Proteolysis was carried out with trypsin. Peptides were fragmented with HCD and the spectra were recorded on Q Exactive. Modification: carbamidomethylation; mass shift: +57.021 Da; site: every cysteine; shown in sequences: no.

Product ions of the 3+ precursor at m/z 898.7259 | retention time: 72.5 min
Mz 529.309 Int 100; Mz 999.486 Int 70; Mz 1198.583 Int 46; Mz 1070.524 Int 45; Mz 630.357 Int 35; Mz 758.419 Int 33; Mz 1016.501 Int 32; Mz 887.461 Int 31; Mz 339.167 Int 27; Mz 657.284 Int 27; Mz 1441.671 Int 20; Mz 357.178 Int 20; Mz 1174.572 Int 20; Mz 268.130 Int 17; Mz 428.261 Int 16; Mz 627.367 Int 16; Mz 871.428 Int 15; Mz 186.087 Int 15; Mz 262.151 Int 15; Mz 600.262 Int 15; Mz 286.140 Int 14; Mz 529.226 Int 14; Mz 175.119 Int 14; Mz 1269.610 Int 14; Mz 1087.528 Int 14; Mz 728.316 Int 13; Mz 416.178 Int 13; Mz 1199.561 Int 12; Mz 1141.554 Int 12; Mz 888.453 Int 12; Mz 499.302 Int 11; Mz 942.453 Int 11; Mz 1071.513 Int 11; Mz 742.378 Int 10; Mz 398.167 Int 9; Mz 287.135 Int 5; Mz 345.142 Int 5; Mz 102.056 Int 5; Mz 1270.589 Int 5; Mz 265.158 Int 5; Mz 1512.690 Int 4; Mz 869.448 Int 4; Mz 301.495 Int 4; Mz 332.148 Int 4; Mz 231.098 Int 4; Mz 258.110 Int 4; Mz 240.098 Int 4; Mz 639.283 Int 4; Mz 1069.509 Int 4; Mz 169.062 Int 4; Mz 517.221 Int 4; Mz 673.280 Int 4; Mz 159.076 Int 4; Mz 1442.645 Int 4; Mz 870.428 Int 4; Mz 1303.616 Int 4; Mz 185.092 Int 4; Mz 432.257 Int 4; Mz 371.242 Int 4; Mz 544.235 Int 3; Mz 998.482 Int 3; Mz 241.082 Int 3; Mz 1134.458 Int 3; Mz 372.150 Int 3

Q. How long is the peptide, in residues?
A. It has 25 residues.

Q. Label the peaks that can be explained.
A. y1 = 175.119 | y2 = 262.151 | y4 = 432.257 | y5 = 529.309 | y5²⁺ = 265.158 | y6 = 630.357 | y7 = 758.419 | y8 = 887.461 | y9 = 1016.501 | y11 = 1174.572 | y12 = 1303.616 | b2 = 186.087 | b3 = 287.135 | b4 = 416.178 | b5 = 517.221 | y8-H2O = 869.448 | y8-NH3 = 870.428 | y9-H2O = 998.482 | b2-NH3 = 169.062 | b4-H2O = 398.167 | b7-H2O = 673.280 | internal-SA = 159.076 | internal-TE = 231.098 | internal-EQ-H2O = 240.098 | internal-EQ = 258.110 | internal-TET = 332.148 | immonium E = 102.056

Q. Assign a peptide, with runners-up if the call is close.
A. GQTETSSINNDDEESAEEQTPGLSR
Probability correct: 0.99

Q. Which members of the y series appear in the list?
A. y1, y2, y4, y5, y6, y7, y8, y9, y11 and y12.

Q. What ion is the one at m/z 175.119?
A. m/z 175.119, ion y1, the last residue (R), charge 1+.

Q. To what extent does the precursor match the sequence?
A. The theoretical m/z is 898.7251, which gives an error of +0.8 ppm.

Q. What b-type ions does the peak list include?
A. b2, b3, b4 and b5.